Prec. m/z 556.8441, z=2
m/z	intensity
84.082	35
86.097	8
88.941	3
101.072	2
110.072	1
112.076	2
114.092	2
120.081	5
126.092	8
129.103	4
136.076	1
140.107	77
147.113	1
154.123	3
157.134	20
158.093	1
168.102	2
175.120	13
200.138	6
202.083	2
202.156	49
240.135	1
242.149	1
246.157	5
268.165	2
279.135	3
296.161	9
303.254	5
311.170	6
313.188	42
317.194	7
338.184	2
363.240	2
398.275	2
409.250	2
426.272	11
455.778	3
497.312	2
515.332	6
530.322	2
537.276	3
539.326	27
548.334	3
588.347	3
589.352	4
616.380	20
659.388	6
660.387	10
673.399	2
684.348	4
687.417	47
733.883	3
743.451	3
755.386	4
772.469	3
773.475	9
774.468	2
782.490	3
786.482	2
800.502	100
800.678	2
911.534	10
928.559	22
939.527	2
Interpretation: LQAIAEK[+56.0262]RK
Estimated probability: 85%
Modifications: propionylation on K7
Chemical formula: C49H89N15O14
Calculated mass: 1111.6713 Da
Cleavages seen: 5 of 8
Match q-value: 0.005
Neutral mass: 1111.674 Da
Identified fragments: y1 at 147.113 | y4 at 616.380 | y5 at 687.417 | y6 at 800.502 | b2 at 242.149 | b3 at 313.188 | b4 at 426.272 | b5 at 497.312 | y1-H2O at 129.103 | y6-H2O at 782.490 | b3-NH3 at 296.161 | b4-NH3 at 409.250 | a4 at 398.275 | precursor-NH3^2 at 548.334 | Imm-K-NH3 at 84.082 | Imm-L/I at 86.097 | Imm-Q at 101.072

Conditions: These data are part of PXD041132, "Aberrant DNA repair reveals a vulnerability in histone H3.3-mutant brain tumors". Source species: Homo sapiens. The study asks how pediatric glioma histone H3.3 mutations (K27M, G34R, G34V) affect histone modifications alongside aberrant DNA repair. U2OS cells expressing SNAP-tagged wild-type or mutant H3.3 were extracted, and histone bands were profiled for post-translational modifications by label-free LC-MS/MS, with solvent blanks included. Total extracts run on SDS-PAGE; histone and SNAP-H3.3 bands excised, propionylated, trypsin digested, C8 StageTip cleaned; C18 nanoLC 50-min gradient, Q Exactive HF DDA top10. Sample details: strain: U2OS; material: cells (histone gel bands from total extract). Digestion of the proteins employed trypsin. Spectra were recorded on Q Exactive HF using HCD fragmentation.